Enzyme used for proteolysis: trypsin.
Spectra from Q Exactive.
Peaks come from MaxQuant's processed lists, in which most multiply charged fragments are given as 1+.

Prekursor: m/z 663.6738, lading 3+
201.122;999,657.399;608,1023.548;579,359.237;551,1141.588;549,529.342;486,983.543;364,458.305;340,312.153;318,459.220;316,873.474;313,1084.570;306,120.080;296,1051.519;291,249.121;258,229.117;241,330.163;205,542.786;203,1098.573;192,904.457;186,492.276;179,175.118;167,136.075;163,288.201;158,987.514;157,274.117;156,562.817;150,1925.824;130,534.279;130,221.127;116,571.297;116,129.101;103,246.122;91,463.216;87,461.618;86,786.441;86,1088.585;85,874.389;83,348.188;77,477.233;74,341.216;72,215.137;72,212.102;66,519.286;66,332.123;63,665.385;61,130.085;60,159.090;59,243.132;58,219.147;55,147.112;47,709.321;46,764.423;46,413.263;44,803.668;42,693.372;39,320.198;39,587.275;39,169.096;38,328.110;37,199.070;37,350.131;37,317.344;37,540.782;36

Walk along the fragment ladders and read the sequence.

In neutral form, the 3+ precursor at m/z 663.6738 has a mass of 1988.000 Da.

Reading the y ions from the C-terminus, with water plus a proton (19.018) as the start:
y1 175.118: +156.100 = R
y2 288.201: +113.083 = L/I
y3 359.237: +71.036 = A
y4 458.305: +99.068 = V
y5 529.342: +71.037 = A
y6 657.399: +128.057 = Q
y7 786.441: +129.042 = E
y8 873.474: +87.033 = S
y9 987.514: +114.040 = N
y10 1084.570: +97.056 = P
y11 1141.588: +57.018 = G
From the last y ion to the intact peptide (MH+): 847.42 = a gap that this step does not resolve

b fragments, read from the N-terminus, starting with one proton (1.007):
b2 229.117: +228.110 = a gap that fits D + L/I, or E + V, or M + P (order open)
b3 330.163: +101.046 = T
b4 477.233: +147.070 = F

From b 477.233, y 1141.588 and the neutral mass: 371.19 = a gap that this step does not resolve

Partial sequence: [228.110 Da]TF[371.19 Da]GPNSEQAVALR. L = Leu or Ile.

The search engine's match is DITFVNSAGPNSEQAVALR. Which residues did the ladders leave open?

DI accounts for the 228.110 gap (calc. 228.111).
VNSA accounts for the 371.19 gap (calc. 371.180).
Peptide mass: 1987.996 Da (calculated).

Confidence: 0.99
Peak annotations:
201.122 a2
657.399 y6
359.237 y3
1141.588 y11
529.342 y5
458.305 y4
312.153 b3-H2O
459.220 b4-H2O
873.474 y8
1084.570 y10
120.080 Imm-F
249.121 TF internal
229.117 b2
330.163 b3
542.786 y10²⁺
175.118 y1
288.201 y2
987.514 y9
534.279 y10-NH3²⁺
221.127 TF-CO internal
571.297 y11²⁺
786.441 y7
348.188 TFV internal
477.233 b4
215.137 IT internal
212.102 PN internal